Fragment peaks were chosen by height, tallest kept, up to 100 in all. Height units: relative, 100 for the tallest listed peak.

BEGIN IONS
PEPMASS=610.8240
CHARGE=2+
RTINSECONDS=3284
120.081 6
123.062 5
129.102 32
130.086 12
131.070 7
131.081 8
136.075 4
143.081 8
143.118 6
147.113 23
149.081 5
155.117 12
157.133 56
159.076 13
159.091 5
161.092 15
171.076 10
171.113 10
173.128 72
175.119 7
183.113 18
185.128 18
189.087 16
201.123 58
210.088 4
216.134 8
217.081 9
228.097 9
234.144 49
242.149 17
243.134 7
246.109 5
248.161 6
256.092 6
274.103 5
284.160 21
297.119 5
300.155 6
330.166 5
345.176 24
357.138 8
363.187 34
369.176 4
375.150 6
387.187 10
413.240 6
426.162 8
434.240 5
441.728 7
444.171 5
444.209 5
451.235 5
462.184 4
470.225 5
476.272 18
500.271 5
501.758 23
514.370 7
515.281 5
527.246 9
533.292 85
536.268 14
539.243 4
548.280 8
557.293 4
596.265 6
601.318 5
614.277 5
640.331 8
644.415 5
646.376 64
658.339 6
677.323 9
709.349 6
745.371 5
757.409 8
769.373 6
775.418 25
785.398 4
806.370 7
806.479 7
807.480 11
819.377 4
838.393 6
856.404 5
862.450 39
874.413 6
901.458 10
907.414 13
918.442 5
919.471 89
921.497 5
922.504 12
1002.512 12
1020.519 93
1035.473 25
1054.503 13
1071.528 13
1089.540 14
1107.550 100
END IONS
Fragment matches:
m/z 129.10: y1-18
m/z 130.09: y1-17
m/z 131.08: int TG-28
m/z 143.12: int LG-28
m/z 147.11: y1
m/z 159.08: int TG
m/z 161.09: int ST-28
m/z 171.08: int ST-18
m/z 171.11: int LG
m/z 173.13: a2
m/z 183.11: b2-18
m/z 189.09: int ST
m/z 201.12: b2
m/z 216.13: y2-18
m/z 217.08: int SE
m/z 228.10: int STG-18
m/z 234.14: y2
m/z 243.13: int EL
m/z 246.11: int STG
m/z 256.09: int GSE-18
m/z 274.10: int GSE
m/z 284.16: b3-18
m/z 300.16: int ELG
m/z 330.17: int SEL
m/z 345.18: y3-18
m/z 363.19: y3
m/z 375.15: int TGSE
m/z 387.19: int GSEL
m/z 413.24: int ELGL
m/z 451.24: y9-18^2+
m/z 476.27: y4
m/z 501.76: y10-18^2+
m/z 515.28: y5-18
m/z 533.29: y5
m/z 646.38: y6
m/z 745.37: b8
m/z 757.41: y7-18
m/z 775.42: y7
m/z 862.45: y8
m/z 901.46: y9-18
m/z 919.47: y9
m/z 1002.51: y10-18
m/z 1020.52: y10
m/z 1089.54: y11-18
m/z 1107.55: y11
Sequence: ISTGSELGLESK, probable
Formula: C51H89N13O21
Explained intensity: 70%
Bond coverage: 11 of 11
Neutral mass: 1219.633 Da

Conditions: Source organism: Marchantia polymorpha. Enzymatic digestion was performed using trypsin. The mass spectrometer used was Orbitrap Exploris 480, with HCD as the fragmentation method.